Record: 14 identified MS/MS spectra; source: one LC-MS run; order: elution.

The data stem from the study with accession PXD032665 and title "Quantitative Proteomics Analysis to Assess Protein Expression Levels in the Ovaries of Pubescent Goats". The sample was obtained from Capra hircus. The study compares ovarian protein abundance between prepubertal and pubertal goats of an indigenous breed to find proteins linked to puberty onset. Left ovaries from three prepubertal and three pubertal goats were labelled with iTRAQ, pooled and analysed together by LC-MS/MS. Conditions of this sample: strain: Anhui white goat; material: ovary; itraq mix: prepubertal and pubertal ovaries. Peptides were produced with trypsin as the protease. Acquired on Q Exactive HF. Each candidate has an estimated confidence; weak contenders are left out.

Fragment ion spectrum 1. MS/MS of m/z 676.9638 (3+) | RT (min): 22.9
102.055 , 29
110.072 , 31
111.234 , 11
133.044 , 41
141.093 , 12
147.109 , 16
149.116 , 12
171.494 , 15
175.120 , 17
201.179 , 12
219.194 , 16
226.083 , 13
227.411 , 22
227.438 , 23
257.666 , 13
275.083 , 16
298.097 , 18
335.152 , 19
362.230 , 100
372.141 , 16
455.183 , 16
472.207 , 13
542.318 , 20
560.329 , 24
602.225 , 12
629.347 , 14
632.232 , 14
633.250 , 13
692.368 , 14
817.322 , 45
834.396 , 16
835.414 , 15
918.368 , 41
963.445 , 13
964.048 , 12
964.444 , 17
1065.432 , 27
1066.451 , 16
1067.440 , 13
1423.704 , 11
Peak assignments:
- y1 +R, 175.120
- y2 +C[Carbamidomethyl], 335.152
- y3 +H, 472.207
- y4 +C[Carbamidomethyl], 632.232
- y6 +GQ, 817.322
- y7 +T, 918.368
- y8 +F, 1065.432
- b1 +[iTRAQ8plex]-G, 362.230
- b3 +PT, 560.329
- b5 +C[Carbamidomethyl]N, 834.396
- b6 +E, 963.445
- y3-NH3, 455.183
- y5-NH3²⁺, 372.141
- b3-H2O, 542.318
- internal C[Carbamidomethyl]H, 298.097
- internal PTC[Carbamidomethyl]NE, 602.225
- imm. E, 102.055
- imm. H, 110.072
- imm. C(cam), 133.044
- b6 13C, 964.444
Suggested sequence: [iTRAQ8plex]-GPTC[Carbamidomethyl]NEFTGQC[Carbamidomethyl]HC[Carbamidomethyl]R with an M+1 precursor
Confidence: 99%
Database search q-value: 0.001

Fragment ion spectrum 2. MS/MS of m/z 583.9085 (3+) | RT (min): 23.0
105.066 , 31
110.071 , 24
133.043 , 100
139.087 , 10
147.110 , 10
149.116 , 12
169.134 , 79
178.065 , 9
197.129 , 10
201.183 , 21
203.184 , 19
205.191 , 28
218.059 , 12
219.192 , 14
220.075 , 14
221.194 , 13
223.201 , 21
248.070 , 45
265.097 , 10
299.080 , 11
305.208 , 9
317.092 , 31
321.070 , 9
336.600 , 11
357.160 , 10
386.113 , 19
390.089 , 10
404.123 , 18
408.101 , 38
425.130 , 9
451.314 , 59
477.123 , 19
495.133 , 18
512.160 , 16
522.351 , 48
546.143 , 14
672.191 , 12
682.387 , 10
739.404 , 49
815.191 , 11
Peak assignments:
- y1 +K[iTRAQ8plex], 451.314
- y2 +A, 522.351
- y3 +C[Carbamidomethyl], 682.387
- y4 +G, 739.404
- b2 +SC[Carbamidomethyl], 248.070
- b3 +C[Carbamidomethyl], 408.101
- b4 +S, 495.133
- b6 +C[Carbamidomethyl]C[Carbamidomethyl], 815.191
- b3-H2O, 390.089
- b4-H2O, 477.123
- a2, 220.075
- internal C[Carbamidomethyl]PV, 357.160
- imm. C(cam), 133.043
Suggested sequence: SC[Carbamidomethyl]C[Carbamidomethyl]SC[Carbamidomethyl]C[Carbamidomethyl]PVGC[Carbamidomethyl]AK[iTRAQ8plex]
Confidence: 99%
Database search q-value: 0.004

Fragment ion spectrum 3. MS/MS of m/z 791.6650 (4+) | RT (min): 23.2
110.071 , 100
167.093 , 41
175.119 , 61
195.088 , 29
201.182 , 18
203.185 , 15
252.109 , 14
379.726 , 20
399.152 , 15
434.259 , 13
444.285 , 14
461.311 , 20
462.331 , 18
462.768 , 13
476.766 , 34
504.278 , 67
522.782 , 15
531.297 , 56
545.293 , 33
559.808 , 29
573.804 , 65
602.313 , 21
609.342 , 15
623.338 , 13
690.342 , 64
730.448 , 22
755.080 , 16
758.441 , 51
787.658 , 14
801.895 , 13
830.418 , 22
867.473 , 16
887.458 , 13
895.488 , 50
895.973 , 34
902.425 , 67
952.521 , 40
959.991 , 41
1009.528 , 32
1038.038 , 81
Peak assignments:
- y1 +R, 175.119
- y4 +VTE, 504.278
- y6 +AD, 690.342
- y8 +PD, 902.425
- b6, 952.521
- b6²⁺, 476.766
- b7 +G, 1009.528
- b8²⁺ +H, 573.804
- b9²⁺ +G, 602.313
- b14²⁺, 830.418
- b21³⁺, 887.458
- internal HG-CO, 167.093
- internal HG, 195.088
- internal GHG, 252.109
- internal PDAD, 399.152
- imm. H, 110.071
Suggested sequence: [iTRAQ8plex]-ARAPDHGHGVEGGNVAK[iTRAQ8plex]PDADVTER
Confidence: 90%
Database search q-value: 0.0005

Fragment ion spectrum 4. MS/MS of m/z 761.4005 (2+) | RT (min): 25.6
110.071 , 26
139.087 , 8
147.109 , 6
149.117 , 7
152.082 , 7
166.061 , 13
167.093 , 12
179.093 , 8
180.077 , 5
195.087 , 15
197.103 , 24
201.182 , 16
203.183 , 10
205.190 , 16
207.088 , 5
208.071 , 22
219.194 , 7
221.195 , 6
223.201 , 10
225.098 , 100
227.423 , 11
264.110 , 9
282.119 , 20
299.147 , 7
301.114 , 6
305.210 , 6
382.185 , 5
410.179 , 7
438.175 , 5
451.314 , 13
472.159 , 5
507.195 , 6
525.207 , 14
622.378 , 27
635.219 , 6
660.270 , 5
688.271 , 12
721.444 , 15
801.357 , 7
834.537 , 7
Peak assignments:
- y1 +K[iTRAQ8plex], 451.314
- y3 +GN, 622.378
- y4 +V, 721.444
- y5 +L, 834.537
- b2 +SH, 225.098
- b3 +G, 282.119
- b4 +Q, 410.179
- b5 +D, 525.207
- b6 +Y, 688.271
- b7 +L, 801.357
- b2-H2O, 207.088
- b3-H2O, 264.110
- b5-H2O, 507.195
- a2, 197.103
- a4, 382.185
- a6, 660.270
- internal HG-CO, 167.093
- internal HG, 195.087
- internal GQD, 301.114
- internal HGQD, 438.175
- imm. H, 110.071
Suggested sequence: SHGQDYLVGNK[iTRAQ8plex]
Confidence: 99%
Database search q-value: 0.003

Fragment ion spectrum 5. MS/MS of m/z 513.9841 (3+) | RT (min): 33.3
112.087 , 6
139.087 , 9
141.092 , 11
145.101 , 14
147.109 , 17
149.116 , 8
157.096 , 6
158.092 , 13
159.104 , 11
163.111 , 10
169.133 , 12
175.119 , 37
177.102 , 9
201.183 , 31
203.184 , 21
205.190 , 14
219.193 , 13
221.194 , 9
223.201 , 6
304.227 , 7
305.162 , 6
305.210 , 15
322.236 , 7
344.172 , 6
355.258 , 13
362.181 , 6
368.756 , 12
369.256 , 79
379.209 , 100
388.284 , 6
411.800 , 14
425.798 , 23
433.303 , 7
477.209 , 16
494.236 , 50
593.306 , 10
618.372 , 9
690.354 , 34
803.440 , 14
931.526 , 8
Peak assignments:
- y1 +R, 175.119
- y3 +GF, 379.209
- y4 +N[Deamidated], 494.236
- y5 +V, 593.306
- y6 +P, 690.354
- y7 +L, 803.440
- b1²⁺ +[iTRAQ8plex]-K[iTRAQ8plex], 369.256
- b2²⁺ +L, 425.798
- y1-NH3, 158.092
- y2-NH3, 305.162
- y3-NH3, 362.181
- y4-NH3, 477.209
- imm. R-NH3, 112.087
- intact tag, 305.210
Suggested sequence: [iTRAQ8plex]-K[iTRAQ8plex]LPVN[Deamidated]GFR
Confidence: 99%
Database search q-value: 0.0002

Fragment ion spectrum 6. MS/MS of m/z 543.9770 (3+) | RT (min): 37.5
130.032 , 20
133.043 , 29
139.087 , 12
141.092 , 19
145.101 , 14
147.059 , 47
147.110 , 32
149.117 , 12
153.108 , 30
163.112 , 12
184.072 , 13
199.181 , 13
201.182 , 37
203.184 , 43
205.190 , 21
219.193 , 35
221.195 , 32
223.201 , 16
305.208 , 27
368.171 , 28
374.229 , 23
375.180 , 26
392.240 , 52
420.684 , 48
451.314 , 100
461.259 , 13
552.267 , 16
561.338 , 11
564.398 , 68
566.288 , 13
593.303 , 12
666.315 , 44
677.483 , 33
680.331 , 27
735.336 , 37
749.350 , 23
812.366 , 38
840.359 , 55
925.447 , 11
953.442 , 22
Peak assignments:
- y1 +K[iTRAQ8plex], 451.314
- y2 +L, 564.398
- y3 +L, 677.483
- b1 +[iTRAQ8plex]-S, 392.240
- b2 +C[Propionamide], 566.288
- b3 +N, 680.331
- b4 +C[Carbamidomethyl], 840.359
- b5 +L, 953.442
- a4, 812.366
- a5, 925.447
- imm. C(cam), 133.043
- intact tag, 305.208
Suggested sequence: [iTRAQ8plex]-SC[Propionamide]NC[Carbamidomethyl]LLLK[iTRAQ8plex]
Confidence: 90%
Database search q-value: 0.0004

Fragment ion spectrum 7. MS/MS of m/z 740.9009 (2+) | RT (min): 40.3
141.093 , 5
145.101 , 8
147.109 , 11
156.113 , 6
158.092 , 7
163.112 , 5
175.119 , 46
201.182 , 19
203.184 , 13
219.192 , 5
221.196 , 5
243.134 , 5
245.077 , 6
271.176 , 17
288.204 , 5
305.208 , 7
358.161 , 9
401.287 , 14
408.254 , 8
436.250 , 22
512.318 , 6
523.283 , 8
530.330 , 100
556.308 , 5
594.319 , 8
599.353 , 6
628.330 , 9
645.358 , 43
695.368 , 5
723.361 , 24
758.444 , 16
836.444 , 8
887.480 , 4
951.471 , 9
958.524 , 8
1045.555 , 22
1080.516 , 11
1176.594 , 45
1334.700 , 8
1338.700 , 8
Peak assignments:
- y1 +R, 175.119
- y2 +I, 288.204
- y3 +I, 401.287
- y4 +E, 530.330
- y5 +N[Deamidated], 645.358
- y6 +I, 758.444
- y7 +E, 887.480
- y8 +A, 958.524
- y9 +S, 1045.555
- b1 +[iTRAQ8plex]-M, 436.250
- b2 +S, 523.283
- b3 +A, 594.319
- b4 +E, 723.361
- b5 +I, 836.444
- b6 +N[Deamidated], 951.471
- b7 +E, 1080.516
- y1-NH3, 158.092
- y2-NH3, 271.176
- y4-H2O, 512.318
- y5-NH3, 628.330
- b8-NH3, 1176.594
- a1, 408.254
- a4, 695.368
- internal EI, 243.134
- internal N[Deamidated]E, 245.077
- internal EIN[Deamidated], 358.161
Suggested sequence: [iTRAQ8plex]-MSAEIN[Deamidated]EIIR
Confidence: 99%
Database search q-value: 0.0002

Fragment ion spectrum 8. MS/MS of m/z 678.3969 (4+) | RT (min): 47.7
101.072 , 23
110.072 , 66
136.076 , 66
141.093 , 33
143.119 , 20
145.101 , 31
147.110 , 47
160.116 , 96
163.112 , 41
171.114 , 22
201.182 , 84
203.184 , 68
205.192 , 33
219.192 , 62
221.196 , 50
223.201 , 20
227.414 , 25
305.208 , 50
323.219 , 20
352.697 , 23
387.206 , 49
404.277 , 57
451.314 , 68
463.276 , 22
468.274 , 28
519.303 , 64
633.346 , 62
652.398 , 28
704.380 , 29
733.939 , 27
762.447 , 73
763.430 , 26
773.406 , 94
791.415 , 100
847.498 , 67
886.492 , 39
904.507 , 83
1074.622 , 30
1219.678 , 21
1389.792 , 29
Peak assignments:
- y1 +K[iTRAQ8plex], 451.314
- y9²⁺, 652.398
- y10²⁺ +Y, 733.939
- y11²⁺ +G, 762.447
- y13²⁺ +GL, 847.498
- b1 +[iTRAQ8plex]-V, 404.277
- b2 +N[Deamidated], 519.303
- b3 +N, 633.346
- b4 +A, 704.380
- b5 +S, 791.415
- b6 +L, 904.507
- b8 +IG, 1074.622
- b5-H2O, 773.406
- b6-H2O, 886.492
- imm. Q, 101.072
- imm. Y, 136.076
- intact tag, 305.208
Suggested sequence: [iTRAQ8plex]-VN[Deamidated]NASLIGLGYTQTLRPGVK[iTRAQ8plex]
Confidence: 95%
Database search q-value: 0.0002

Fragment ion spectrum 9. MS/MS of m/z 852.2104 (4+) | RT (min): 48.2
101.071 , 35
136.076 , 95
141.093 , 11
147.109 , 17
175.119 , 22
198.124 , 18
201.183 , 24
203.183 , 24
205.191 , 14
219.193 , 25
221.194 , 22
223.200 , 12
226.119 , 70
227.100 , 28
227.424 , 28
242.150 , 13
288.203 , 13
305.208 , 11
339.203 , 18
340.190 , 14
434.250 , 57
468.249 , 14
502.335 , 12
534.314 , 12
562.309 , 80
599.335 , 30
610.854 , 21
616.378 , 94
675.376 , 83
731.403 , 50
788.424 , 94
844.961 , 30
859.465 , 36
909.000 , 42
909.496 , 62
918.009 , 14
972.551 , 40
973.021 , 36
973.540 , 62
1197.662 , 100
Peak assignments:
- y1 +R, 175.119
- y2 +L, 288.203
- y4 +TI, 502.335
- y5 +N, 616.378
- y6 +N[Deamidated], 731.403
- y7 +Q, 859.465
- y8 +L, 972.551
- y10 +PQ, 1197.662
- y10²⁺, 599.335
- b1 +[iTRAQ8plex]-E, 434.250
- b2 +Q, 562.309
- b4 +PE, 788.424
- b5²⁺ +K[iTRAQ8plex], 610.854
- b6²⁺ +E, 675.376
- b9²⁺ +PEL, 844.961
- b10²⁺ +Q, 909.000
- b11²⁺ +Q, 973.021
- a2, 534.314
- internal QP-CO, 198.124
- internal QP, 226.119
- internal LQ, 242.150
- internal PQL, 339.203
- internal PELQ, 468.249
- imm. Q, 101.071
- imm. Y, 136.076
- b10²⁺ 13C, 909.496
Suggested sequence: [iTRAQ8plex]-EQPEK[iTRAQ8plex]EPELQQYVPQLQN[Deamidated]NTILR with an M+2 precursor
Confidence: 85%
Alternative assignments: something unlisted - 15%

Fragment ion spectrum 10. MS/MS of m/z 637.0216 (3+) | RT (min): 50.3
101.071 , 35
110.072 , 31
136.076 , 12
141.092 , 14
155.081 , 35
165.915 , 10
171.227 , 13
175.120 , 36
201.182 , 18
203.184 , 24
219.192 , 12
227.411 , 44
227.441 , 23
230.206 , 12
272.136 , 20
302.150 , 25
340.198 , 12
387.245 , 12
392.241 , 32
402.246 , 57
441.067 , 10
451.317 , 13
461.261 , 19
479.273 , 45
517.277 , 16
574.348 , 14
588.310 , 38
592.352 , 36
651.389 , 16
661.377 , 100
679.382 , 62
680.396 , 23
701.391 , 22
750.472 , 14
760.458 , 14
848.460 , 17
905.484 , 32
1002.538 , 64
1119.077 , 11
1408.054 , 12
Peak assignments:
- y1 +R, 175.120
- y3 +LN, 402.246
- y4 +D, 517.277
- y5 +A, 588.310
- y6 +L, 701.391
- y7 +F, 848.460
- y8 +G, 905.484
- y9 +P, 1002.538
- b1 +[iTRAQ8plex]-S, 392.241
- b2 +S, 479.273
- b3 +L, 592.352
- b4 +S, 679.382
- y2-NH3, 272.136
- b2-H2O, 461.261
- b3-H2O, 574.348
- b4-H2O, 661.377
- b5-H2O, 760.458
- internal PG, 155.081
- internal PGF, 302.150
- imm. Q, 101.071
Suggested sequence: [iTRAQ8plex]-SSLSVQPGFLADLNR with an M+1 precursor
Confidence: 99%
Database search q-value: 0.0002

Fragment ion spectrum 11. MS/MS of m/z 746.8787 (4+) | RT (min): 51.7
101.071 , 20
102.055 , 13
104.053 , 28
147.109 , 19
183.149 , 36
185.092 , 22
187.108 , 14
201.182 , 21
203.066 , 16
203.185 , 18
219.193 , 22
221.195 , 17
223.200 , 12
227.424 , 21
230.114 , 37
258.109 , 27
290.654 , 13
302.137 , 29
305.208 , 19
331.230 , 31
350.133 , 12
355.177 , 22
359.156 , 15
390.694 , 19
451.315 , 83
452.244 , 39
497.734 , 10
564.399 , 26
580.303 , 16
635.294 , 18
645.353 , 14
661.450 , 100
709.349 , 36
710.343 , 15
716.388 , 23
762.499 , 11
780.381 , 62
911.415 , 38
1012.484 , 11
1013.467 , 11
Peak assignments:
- y1 +K[iTRAQ8plex], 451.315
- y2 +I, 564.399
- y3 +P, 661.450
- y3²⁺, 331.230
- y4 +T, 762.499
- b1 +[iTRAQ8plex]-M[Oxidation], 452.244
- b2 +Q, 580.303
- b3 +E, 709.349
- b4 +A, 780.381
- b5 +M, 911.415
- b4-CH4SO, 716.388
- internal VS, 187.108
- internal SD, 203.066
- internal TQ, 230.114
- internal QE, 258.109
- internal FSD, 350.133
- internal TQE, 359.156
- imm. Q, 101.071
- imm. E, 102.055
- imm. M, 104.053
- intact tag, 305.208
Suggested sequence: [iTRAQ8plex]-M[Oxidation]QEAMTQEVSDVFSDTTTPIK[iTRAQ8plex] with an M+2 precursor
Confidence: 99%
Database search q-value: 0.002

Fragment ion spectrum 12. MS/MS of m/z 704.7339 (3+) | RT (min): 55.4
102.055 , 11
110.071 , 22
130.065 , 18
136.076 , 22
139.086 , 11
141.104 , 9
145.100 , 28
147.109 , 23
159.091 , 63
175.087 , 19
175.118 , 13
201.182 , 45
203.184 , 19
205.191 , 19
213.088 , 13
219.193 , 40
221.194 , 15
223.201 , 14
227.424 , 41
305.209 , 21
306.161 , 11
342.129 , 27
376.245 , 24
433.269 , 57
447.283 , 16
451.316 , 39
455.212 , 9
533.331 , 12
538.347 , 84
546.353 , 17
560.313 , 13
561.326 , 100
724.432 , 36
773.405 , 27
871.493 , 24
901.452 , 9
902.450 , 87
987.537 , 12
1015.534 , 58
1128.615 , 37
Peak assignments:
- y1 +K[iTRAQ8plex], 451.316
- y2 +S, 538.347
- y3 +W, 724.432
- y4 +F, 871.493
- b1 +[iTRAQ8plex]-Q, 433.269
- b2 +Q, 561.326
- b4 +PN[Deamidated], 773.405
- b5 +E, 902.450
- b6 +I, 1015.534
- b7 +L, 1128.615
- a2, 533.331
- a6, 987.537
- internal PN[Deamidated], 213.088
- internal PN[Deamidated]E, 342.129
- internal PN[Deamidated]EI, 455.212
- imm. E, 102.055
- imm. W, 159.091
- intact tag, 305.209
Suggested sequence: [iTRAQ8plex]-QQPN[Deamidated]EILIFWSK[iTRAQ8plex]
Confidence: 95%
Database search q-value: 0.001

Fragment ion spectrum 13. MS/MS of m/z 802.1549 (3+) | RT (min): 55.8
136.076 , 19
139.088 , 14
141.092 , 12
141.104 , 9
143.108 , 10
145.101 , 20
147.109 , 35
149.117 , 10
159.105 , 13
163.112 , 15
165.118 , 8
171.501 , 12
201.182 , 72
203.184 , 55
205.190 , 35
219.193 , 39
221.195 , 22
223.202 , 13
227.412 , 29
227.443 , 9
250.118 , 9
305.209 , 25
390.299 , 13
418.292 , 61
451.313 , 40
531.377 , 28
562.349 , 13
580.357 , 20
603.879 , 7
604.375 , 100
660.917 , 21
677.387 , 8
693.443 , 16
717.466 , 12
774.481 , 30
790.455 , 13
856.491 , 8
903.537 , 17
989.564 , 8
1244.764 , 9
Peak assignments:
- y1 +K[iTRAQ8plex], 451.313
- y2 +E, 580.357
- y3 +L, 693.443
- y4 +Y, 856.491
- b1 +[iTRAQ8plex]-I, 418.292
- b2 +L, 531.377
- b5²⁺ +K[iTRAQ8plex]ED, 604.375
- b6²⁺ +I, 660.917
- b7²⁺ +L, 717.466
- b8²⁺ +N, 774.481
- y2-H2O, 562.349
- b10-H2O²⁺, 903.537
- a1, 390.299
- internal LK[iTRAQ8plex]ED, 790.455
- imm. Y, 136.076
- intact tag, 305.209
Suggested sequence: [iTRAQ8plex]-ILK[iTRAQ8plex]EDILNYLEK[iTRAQ8plex] with an M+1 precursor
Confidence: 98%
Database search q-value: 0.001

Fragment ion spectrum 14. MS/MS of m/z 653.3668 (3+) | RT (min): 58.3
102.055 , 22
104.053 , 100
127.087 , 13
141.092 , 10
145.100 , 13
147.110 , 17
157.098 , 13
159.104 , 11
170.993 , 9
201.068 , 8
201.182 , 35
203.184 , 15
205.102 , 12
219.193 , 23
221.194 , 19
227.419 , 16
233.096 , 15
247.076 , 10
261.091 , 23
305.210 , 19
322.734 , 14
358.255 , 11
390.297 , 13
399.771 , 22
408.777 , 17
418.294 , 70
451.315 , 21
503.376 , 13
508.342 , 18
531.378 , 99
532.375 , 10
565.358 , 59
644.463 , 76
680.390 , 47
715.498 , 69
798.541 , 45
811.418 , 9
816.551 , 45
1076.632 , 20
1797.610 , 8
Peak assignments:
- y1 +K[iTRAQ8plex], 451.315
- y2 +G, 508.342
- y3 +G, 565.358
- y4 +N[Deamidated], 680.390
- y5 +M, 811.418
- b1 +[iTRAQ8plex]-L, 418.294
- b2 +L, 531.378
- b3 +L, 644.463
- b4 +A, 715.498
- b5 +T, 816.551
- b7 +ME, 1076.632
- b5-H2O, 798.541
- a1, 390.297
- a2, 503.376
- internal TM-CO, 205.102
- internal TM, 233.096
- internal MN[Deamidated], 247.076
- internal ME, 261.091
- imm. E, 102.055
- imm. M, 104.053
- intact tag, 305.210
Suggested sequence: [iTRAQ8plex]-LLLATMEAMN[Deamidated]GGK[iTRAQ8plex]
Confidence: 90%